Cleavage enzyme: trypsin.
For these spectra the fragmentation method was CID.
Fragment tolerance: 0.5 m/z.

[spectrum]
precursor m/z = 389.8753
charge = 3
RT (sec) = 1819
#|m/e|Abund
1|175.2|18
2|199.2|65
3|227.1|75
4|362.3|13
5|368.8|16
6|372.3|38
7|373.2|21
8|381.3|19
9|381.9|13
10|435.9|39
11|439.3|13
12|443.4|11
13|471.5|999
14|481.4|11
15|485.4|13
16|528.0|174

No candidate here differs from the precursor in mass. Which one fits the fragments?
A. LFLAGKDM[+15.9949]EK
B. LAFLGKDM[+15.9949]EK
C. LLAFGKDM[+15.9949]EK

C

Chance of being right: 99%
Peaks accounted for:
471.5  y(8)(2+)
528.0  y(9)(2+)
227.1  b(2)
199.2  a(2)
435.9  y(7)(2+)